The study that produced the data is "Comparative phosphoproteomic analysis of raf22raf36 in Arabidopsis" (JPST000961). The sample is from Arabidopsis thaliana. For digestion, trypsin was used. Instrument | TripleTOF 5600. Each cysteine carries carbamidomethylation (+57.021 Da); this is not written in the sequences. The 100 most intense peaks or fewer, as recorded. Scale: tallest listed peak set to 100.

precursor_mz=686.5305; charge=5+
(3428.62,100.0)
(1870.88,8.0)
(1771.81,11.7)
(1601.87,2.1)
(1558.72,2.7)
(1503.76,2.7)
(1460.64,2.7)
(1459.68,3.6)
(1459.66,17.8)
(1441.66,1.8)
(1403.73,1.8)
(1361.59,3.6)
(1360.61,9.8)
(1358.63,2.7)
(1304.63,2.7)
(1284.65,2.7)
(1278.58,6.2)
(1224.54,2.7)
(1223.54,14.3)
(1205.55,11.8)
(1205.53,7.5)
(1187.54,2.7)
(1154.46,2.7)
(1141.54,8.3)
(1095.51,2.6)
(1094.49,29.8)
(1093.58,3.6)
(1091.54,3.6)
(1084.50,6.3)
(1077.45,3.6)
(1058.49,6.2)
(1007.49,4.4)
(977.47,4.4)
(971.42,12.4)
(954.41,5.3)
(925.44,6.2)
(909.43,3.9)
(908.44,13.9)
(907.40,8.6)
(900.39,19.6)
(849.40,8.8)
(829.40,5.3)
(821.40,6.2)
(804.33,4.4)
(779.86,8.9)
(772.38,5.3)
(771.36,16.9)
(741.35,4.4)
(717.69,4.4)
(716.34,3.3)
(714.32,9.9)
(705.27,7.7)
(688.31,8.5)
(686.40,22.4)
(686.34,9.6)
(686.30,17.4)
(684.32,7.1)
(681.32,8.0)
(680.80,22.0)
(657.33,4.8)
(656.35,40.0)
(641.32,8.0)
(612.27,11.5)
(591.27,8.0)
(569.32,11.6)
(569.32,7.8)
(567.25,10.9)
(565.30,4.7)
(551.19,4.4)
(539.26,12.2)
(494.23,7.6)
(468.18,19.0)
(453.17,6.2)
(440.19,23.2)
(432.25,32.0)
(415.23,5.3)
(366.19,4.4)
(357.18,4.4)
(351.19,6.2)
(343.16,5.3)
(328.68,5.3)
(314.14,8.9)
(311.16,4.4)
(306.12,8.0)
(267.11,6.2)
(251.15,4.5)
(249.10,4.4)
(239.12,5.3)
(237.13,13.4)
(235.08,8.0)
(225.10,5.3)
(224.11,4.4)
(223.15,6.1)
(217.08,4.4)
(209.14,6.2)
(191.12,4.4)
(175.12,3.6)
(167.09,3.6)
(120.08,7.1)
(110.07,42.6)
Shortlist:
1. SENHVFADAIGHHIQN[+0.9840]VVVHEGEHDSHGSIR - 75%
2. SENHVFADAIGHHIQ[+0.9840]NVVVHEGEHDSHGSIR - 20%
Same sequence; the site is what is uncertain.
Protein match: AT4G23670 protein (At4g23670, Q9SUR0); Protein's organism: Arabidopsis thaliana
Peak identities for the first candidate: 175.12: y1 | 432.25: y4 | 569.32: y5 | 656.35: y6 | 328.68: y6^2 | 771.36: y7 | 908.44: y8 | 1094.49: y10 | 1223.54: y11 | 612.27: y11^2 | 1360.61: y12 | 680.80: y12^2 | 1459.66: y13 | 1558.72: y14 | 779.86: y14^2 | 829.40: y15^2 | 1007.49: y18^2 | 717.69: y19^3 | 217.08: b2 | 468.18: b4 | 567.25: b5 | 714.32: b6 | 900.39: b8 | 971.42: b9 | 1084.50: b10 | 1141.54: b11 | 1278.58: b12 | 1771.81: b16 | 591.27: b16^3 | 1870.88: b17 | 657.33: b18^3 | 415.23: y4-NH3 | 1205.53: y11-H2O | 1441.66: y13-H2O | 954.41: b9-NH3 | 440.19: a4 | 539.26: a5 | 3428.62: precursor | 209.14: internal HV-CO | 225.10: internal SH | 237.13: internal HV | 249.10: internal HE-H2O | 267.11: internal HE | 343.16: internal QN[+0.9840]V | 453.17: internal HEGE | 110.07: immonium H | 120.08: immonium F | 1224.54: y11 M+1